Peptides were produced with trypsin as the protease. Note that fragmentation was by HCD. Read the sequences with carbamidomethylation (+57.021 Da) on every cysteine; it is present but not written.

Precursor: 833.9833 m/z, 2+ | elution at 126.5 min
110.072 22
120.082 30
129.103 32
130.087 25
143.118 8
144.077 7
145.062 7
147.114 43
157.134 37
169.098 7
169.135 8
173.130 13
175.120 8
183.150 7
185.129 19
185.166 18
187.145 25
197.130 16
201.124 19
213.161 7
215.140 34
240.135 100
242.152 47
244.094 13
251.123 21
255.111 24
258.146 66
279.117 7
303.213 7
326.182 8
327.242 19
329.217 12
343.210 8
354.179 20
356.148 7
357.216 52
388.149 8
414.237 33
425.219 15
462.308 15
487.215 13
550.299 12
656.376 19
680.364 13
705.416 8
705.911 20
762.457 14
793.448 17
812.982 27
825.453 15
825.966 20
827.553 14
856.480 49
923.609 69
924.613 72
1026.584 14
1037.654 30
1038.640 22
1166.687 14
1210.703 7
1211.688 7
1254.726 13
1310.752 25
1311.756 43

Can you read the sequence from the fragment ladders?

From precursor m/z 833.9833 and charge 2+, the neutral mass comes to 1665.952 Da.

Start at 19.018 (water plus a proton) and follow the y series from the C-terminus:
y1 147.114: +128.096 = K
y2 303.213: +156.099 = R
y? 923.609: +620.396 = residues left unassigned
y? 1037.654: +114.045 = N
y? 1166.687: +129.033 = E
y? 1310.752: +144.065 = a gap (could be G + S, in either order)
Step from the last y ion to MH+: 356.21 = residues left unassigned

b series, N-terminal end first, starting from the mass of a proton (1.007):
b? 145.062: +144.055 = a gap (could be G + S, in either order)
b? 258.146: +113.084 = L/I
b? 357.216: +99.070 = V
b? 414.237: +57.021 = G

The complement of y 1166.687 lies 87.04 from b 414.237: S

Reading, N- to C-terminus: [144.055 Da]LVGSEN[620.396 Da]RK (unresolved stretches are given as masses). Read L as L or I.

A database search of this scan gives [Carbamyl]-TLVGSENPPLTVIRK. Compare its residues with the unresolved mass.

[Carbamyl]-T accounts for the 144.055 gap (calc. 144.053).
PPLTVI accounts for the 620.396 gap (calc. 620.390).
Peptide mass: 1665.941 Da (calculated).

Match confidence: 99%
Fragment annotation: 240.135 (b(2)-H2O); 924.613 (y(8) 13C); 923.609 (y(8)); 258.146 (b(2)); 357.216 (b(3)); 147.114 (y(1)); 414.237 (b(4)); 129.103 (y(1)-H2O); 1037.654 (y(9)); 1310.752 (y(12)); 130.087 (y(1)-NH3); 462.308 (y(8)^2); 1166.687 (y(10)); 329.217 (a(3)); 705.416 (y(13)^2); 388.149 (internal-GSEN); 145.062 (b(1)); 303.213 (y(2))